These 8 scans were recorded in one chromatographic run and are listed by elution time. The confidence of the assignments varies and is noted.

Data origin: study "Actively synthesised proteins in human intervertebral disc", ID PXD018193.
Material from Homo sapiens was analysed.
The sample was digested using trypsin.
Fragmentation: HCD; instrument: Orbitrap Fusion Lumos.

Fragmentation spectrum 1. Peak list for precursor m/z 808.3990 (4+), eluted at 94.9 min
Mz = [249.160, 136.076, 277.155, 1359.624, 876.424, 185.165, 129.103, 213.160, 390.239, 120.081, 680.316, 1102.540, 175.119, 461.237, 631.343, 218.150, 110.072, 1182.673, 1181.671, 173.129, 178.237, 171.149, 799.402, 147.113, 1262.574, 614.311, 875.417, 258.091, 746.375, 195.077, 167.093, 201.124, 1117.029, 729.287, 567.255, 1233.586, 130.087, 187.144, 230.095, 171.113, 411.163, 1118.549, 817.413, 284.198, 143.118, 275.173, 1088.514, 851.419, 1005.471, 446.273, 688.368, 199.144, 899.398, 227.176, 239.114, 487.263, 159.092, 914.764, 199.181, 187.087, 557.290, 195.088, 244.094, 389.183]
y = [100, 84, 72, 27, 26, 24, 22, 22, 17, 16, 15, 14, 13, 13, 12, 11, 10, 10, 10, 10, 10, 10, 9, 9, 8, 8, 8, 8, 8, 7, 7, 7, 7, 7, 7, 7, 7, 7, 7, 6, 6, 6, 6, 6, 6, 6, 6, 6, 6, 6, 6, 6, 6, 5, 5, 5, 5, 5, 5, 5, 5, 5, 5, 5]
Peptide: YLIVVTDGH[Carbamidomethyl]PLEGYKEPC[Carbamidomethyl]GGLEDAVNEAK [0.20] / YLIVVTDGHPLEGYKE[Carbamidomethyl]PC[Carbamidomethyl]GGLEDAVNEAK [0.05] / YLIVVTDGHPLE[Carbamidomethyl]GYKEPC[Carbamidomethyl]GGLEDAVNEAK [0.05] / another sequence or form [0.70]
The site of the modification is ambiguous.
Annotated peaks under the best match: 249.160 is a2, 136.076 is Y immonium, 277.155 is b2, 1359.624 is y13, 185.165 is int IV-CO, 129.103 is y1-H2O, 213.160 is int IV, 390.239 is b3, 680.316 is y13^2+, 1102.540 is y11, 461.237 is y4, 631.343 is y6, 218.150 is y2, 110.072 is H immonium, 171.149 is int VV-CO, 147.113 is y1, 1262.574 is y12, 614.311 is y6-NH3, 875.417 is y8, 258.091 is int PC[Carbamidomethyl], 746.375 is y7, 201.124 is y2-NH3, 130.087 is y1-NH3, 230.095 is int PC[Carbamidomethyl]-CO, 171.113 is int GL, 143.118 is int GL-CO, 1088.514 is y20^2+, 688.368 is int PLEGYK, 199.144 is int VV, 227.176 is int LI, 914.764 is y25^3+, 199.181 is int LI-CO, 244.094 is int NE

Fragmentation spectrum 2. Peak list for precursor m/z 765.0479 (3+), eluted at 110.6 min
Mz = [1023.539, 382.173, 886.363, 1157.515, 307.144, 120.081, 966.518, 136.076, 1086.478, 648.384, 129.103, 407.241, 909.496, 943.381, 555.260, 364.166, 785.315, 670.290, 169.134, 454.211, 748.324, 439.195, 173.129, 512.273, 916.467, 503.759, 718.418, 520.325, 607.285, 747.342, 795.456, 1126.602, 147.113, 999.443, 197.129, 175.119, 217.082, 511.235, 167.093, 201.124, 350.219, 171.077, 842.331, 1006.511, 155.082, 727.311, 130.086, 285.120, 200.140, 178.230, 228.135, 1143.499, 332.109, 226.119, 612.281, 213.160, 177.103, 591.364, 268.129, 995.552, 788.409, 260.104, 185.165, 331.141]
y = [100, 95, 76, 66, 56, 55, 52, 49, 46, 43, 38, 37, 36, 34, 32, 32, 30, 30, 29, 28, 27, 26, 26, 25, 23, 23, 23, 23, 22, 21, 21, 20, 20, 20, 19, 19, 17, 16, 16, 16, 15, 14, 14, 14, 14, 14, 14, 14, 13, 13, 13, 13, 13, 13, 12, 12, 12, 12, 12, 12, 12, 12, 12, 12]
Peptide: VIH[Carbamidomethyl]LQFNNIASITDDTFC[Carbamidomethyl]K [0.50] / [Carbamidomethyl]-VIHLQFNNIASITDDTFC[Carbamidomethyl]K [0.20] / another sequence or form [0.30]
The site of the modification is ambiguous.
Annotated peaks under the best match: 1023.539 is b8, 886.363 is y7, 1157.515 is y10, 307.144 is y2, 120.081 is F immonium, 1086.478 is y9, 648.384 is b5, 129.103 is y1-H2O, 407.241 is b3, 909.496 is b7, 555.260 is y4, 785.315 is y6, 670.290 is y5, 454.211 is y3, 173.129 is int SI-CO, 512.273 is b8^2+, 503.759 is b8-NH3^2+, 520.325 is b4, 795.456 is b6, 147.113 is y1, 999.443 is y8, 217.082 is int TD, 201.124 is int SI, 1006.511 is b8-NH3, 130.086 is y1-NH3, 200.140 is int NI-CO, 228.135 is int NI, 332.109 is int TDD, 213.160 is b2, 185.165 is a2

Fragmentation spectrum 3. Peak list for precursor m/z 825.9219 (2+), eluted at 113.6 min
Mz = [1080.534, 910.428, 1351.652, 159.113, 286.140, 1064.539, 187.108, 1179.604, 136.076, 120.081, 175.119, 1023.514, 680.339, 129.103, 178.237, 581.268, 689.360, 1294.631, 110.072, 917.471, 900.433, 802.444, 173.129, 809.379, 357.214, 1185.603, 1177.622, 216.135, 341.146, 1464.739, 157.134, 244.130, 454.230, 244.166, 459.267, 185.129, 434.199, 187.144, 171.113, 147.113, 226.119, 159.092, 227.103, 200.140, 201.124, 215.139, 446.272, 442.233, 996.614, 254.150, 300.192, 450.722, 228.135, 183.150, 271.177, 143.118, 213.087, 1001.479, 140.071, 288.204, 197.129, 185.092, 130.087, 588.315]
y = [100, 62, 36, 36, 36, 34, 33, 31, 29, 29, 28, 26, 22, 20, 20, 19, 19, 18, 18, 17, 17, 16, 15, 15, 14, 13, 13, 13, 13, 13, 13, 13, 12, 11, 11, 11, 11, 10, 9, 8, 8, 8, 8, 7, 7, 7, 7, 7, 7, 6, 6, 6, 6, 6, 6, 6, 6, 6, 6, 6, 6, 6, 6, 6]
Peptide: SVLGDVGITEVFSD[Carbamidomethyl]R [0.75] / another sequence or form [0.25]
Annotated peaks: 1080.534 is y9, 910.428 is y7, 1351.652 is y12, 159.113 is a2, 286.140 is int LGD, 187.108 is b2, 1179.604 is y10, 120.081 is F immonium, 175.119 is y1, 1023.514 is y8, 680.339 is y5, 581.268 is y4, 1294.631 is y11, 809.379 is y6, 357.214 is b4, 1464.739 is y13, 454.230 is b5-H2O, 434.199 is y3, 187.144 is int IT-CO, 171.113 is int LG, 215.139 is int IT, 300.192 is b3, 143.118 is int LG-CO, 197.129 is int IT-H2O

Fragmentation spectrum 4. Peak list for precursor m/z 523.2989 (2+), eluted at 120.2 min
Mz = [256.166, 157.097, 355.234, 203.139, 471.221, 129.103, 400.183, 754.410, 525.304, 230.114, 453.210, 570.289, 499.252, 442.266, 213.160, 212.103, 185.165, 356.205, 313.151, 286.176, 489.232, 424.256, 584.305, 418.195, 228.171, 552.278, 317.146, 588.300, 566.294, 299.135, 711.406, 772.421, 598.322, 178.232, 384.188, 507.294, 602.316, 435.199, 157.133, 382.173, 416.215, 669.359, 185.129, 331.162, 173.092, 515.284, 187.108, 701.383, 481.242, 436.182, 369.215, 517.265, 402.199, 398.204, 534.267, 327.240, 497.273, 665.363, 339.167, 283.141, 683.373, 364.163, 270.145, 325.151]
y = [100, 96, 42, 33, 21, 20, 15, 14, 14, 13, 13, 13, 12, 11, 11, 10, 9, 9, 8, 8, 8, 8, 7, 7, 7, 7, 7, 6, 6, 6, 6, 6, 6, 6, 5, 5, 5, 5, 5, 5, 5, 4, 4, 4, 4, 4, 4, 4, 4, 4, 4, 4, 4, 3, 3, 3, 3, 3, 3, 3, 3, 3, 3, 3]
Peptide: [Carbamyl]-LVVSTQTALA [0.90]
Explained intensity: 64%
Order not shown by the fragments: T5-T7, L9-A10
Annotated peaks: 256.166 is b2, 157.097 is b1, 355.234 is b3, 203.139 is y2, 129.103 is a1, 754.410 is b7-H2O, 525.304 is b5-H2O, 230.114 is int TQ, 442.266 is b4, 212.103 is int TQ-H2O, 313.151 is int TQT-H2O, 286.176 is int VVS, 424.256 is b4-H2O, 418.195 is int STQT, 228.171 is a2, 317.146 is int STQ, 299.135 is int STQ-H2O, 772.421 is b7, 416.215 is int VSTQ, 185.129 is y2-H2O, 331.162 is int TQT, 173.092 is int TA, 187.108 is int VS, 402.199 is int TQTA, 327.240 is a3

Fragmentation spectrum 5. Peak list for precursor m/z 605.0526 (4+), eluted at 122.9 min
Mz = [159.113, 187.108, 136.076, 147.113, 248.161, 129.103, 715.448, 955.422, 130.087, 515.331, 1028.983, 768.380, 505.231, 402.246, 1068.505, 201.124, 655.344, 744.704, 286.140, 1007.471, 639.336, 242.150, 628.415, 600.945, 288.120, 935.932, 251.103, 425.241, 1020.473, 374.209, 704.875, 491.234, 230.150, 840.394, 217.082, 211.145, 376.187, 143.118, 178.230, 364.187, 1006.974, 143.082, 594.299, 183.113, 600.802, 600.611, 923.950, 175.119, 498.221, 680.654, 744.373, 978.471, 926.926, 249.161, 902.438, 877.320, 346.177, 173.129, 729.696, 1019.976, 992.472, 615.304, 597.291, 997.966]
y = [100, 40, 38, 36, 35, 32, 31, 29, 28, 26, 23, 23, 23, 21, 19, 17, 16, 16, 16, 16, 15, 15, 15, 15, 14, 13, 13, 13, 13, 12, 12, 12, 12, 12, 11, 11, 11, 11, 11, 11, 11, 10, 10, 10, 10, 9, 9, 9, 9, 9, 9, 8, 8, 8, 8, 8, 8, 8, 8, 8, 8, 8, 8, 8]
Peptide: SVLGDVGITEVFSDRADLSGITK with a calcium ion in place of two protons (+37.947 Da) (unlocalised) [0.40] / another sequence or form [0.60]
Annotated peaks: 159.113 is a2, 187.108 is b2, 147.113 is y1, 248.161 is y2, 129.103 is y1-H2O, 130.087 is y1-NH3, 1028.983 is b20^2+, 201.124 is y4-NH3^2+, 655.344 is y12^2+, 744.704 is y21^3+ iso1, 286.140 is int LGD, 1020.473 is b20-NH3^2+, 704.875 is y13^2+, 230.150 is y2-H2O, 600.802 is precursor-NH3^4+, 923.950 is y17^2+, 744.373 is y21^3+, 1019.976 is b20-H2O^2+, 597.291 is y16^3+

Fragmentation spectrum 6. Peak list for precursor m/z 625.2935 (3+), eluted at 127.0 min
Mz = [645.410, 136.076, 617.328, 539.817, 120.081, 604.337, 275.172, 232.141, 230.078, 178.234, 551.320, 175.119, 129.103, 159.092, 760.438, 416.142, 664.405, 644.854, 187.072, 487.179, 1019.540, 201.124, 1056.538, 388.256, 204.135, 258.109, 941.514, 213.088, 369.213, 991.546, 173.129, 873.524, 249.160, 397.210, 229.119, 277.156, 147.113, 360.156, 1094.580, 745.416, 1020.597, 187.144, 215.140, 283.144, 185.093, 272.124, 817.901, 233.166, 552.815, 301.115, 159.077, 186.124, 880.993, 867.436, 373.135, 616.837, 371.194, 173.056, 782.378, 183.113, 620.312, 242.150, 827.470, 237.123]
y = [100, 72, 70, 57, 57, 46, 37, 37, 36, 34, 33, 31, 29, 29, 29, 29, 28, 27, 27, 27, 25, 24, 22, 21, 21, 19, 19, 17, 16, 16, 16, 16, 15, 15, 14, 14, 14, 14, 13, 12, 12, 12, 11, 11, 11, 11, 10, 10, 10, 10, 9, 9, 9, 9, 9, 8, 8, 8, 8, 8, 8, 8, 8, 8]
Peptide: [Carbamyl]-GEADAMSLDGGYLYIAGK [0.85] / another sequence or form [0.15]
Explained intensity: 32%
Order not shown by the fragments: G1-E2, M6-L8
Annotated peaks: 136.076 is Y immonium, 275.172 is y3, 230.078 is b2, 551.320 is y5, 129.103 is y1-H2O, 416.142 is b4, 664.405 is y6, 487.179 is b5, 1056.538 is y10, 388.256 is y4, 204.135 is y2, 258.109 is int ADA, 941.514 is y9, 147.113 is y1, 301.115 is b3, 186.124 is y2-H2O, 620.312 is y12-NH3^2+, 242.150 is int IAG, 827.470 is y7

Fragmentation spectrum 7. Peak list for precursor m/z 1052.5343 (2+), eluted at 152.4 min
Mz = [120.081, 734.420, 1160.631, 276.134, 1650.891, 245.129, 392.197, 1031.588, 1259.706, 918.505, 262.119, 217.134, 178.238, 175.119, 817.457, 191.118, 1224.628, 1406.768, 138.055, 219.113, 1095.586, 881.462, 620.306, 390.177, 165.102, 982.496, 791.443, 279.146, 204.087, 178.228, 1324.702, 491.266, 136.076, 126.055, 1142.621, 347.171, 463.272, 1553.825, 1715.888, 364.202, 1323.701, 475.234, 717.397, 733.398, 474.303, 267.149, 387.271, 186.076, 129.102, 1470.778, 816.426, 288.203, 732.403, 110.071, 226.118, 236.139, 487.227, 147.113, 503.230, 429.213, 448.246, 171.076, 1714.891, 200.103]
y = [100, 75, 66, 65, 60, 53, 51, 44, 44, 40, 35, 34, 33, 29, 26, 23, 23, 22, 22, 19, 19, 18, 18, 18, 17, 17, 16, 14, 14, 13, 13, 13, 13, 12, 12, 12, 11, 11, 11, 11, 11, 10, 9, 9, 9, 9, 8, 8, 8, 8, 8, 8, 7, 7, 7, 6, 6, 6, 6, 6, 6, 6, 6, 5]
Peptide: [Carbamyl]-AFQPFFVELTM[Oxidation]PYSVIR [0.85] / another sequence or form [0.15]
Explained intensity: 63%
Order not shown by the fragments: A1-F2, P12-Y13
Annotated peaks: 120.081 is F immonium, 734.420 is y6, 1160.631 is y10-CH4SO, 1650.891 is y14-CH4SO, 392.197 is int PFF, 1031.588 is y9-CH4SO, 1259.706 is y11-CH4SO, 918.505 is y8-CH4SO, 262.119 is b2, 175.119 is y1, 817.457 is y7-CH4SO, 1224.628 is y10, 1406.768 is y12-CH4SO, 1095.586 is y9, 881.462 is y7, 620.306 is int PFFVE, 390.177 is b3, 982.496 is y8, 1324.702 is y11 iso1, 491.266 is int PFFV, 136.076 is Y immonium, 1553.825 is y13-CH4SO, 1715.888 is y14 iso1, 1323.701 is y11, 717.397 is y6-NH3, 474.303 is y4, 387.271 is y3, 1470.778 is y12, 288.203 is y2, 487.227 is b4, 1714.891 is y14

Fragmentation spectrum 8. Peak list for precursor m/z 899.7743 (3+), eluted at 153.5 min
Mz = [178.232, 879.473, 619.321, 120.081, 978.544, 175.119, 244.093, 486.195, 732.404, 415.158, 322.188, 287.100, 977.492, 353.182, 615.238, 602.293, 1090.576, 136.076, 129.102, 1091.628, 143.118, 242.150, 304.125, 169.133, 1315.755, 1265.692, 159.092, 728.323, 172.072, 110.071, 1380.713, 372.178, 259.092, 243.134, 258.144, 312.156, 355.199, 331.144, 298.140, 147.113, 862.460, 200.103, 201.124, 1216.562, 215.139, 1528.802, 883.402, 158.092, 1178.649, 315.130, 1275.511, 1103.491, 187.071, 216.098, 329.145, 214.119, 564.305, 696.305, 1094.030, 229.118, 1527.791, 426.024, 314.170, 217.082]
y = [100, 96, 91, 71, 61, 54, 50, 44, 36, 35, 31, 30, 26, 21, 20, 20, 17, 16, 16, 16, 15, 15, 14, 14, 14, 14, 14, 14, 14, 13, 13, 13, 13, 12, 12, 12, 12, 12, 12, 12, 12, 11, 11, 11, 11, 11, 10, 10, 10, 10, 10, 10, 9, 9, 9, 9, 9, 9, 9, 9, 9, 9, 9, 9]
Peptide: [Carbamyl]-GADQAELEEIAFDSSLVFIPAEFR [0.90]
Explained intensity: 65%
Order not shown by the fragments: G1-A2, E8-A11, P20-E22
Annotated peaks: 879.473 is y7, 619.321 is y5, 120.081 is F immonium, 978.544 is y8, 175.119 is y1, 244.093 is int DQ, 486.195 is b5, 732.404 is y6, 415.158 is b4, 322.188 is y2, 287.100 is b3, 615.238 is b6, 602.293 is y5-NH3, 1091.628 is y9, 1265.692 is y11, 728.323 is b7, 172.072 is b2, 1380.713 is y12, 372.178 is int ELE, 259.092 is int EE, 243.134 is int EL, 298.140 is int PAE, 200.103 is int QA, 201.124 is int SL, 215.139 is int EL-CO, 1528.802 is y13 iso1, 158.092 is y1-NH3, 1178.649 is y10, 315.130 is int ADQ, 187.071 is int AD, 216.098 is int DQ-CO, 329.145 is int QAE, 1527.791 is y13, 314.170 is int AEL